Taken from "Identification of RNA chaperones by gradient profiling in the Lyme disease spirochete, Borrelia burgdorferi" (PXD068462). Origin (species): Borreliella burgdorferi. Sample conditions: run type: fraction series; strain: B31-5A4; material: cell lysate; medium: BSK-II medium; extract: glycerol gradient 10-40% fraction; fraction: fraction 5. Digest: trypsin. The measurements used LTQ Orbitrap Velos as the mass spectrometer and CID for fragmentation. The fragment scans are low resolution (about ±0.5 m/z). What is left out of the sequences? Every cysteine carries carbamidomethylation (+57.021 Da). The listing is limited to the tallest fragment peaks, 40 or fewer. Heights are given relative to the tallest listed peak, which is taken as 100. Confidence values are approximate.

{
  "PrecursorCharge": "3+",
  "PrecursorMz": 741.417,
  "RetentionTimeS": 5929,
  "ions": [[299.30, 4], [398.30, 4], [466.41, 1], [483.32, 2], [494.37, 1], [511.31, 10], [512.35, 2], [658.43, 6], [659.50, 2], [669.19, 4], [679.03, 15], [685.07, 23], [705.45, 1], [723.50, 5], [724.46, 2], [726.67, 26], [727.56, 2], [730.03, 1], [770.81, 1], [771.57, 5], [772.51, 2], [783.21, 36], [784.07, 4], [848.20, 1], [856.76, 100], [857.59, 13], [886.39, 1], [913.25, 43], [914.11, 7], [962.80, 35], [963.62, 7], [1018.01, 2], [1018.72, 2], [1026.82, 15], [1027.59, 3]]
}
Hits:
- GIQVLFLDNDSLVSVSKFIK (prob. 90%)
Mods: none | Theoretical neutral mass: 2221.2358 Da | Cleavages seen: 7 of 19 | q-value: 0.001 | Protein: DNA gyrase subunit A (gyrA, O51396) | Protein's organism: Borreliella burgdorferi | Measured neutral mass: 2221.229 Da
Fragment assignments:
856.76  y15++
913.25  y16++
783.21  y14++
962.80  y17++
726.67  y13++
685.07  y18+++
1026.82  y18++
679.03  y18-H2O+++
511.31  b5
658.43  b6
771.57  b7
398.30  b4
669.19  y12++
299.30  b3
483.32  a5
772.51  b7 iso1
659.50  b6 iso1
512.35  b5 iso1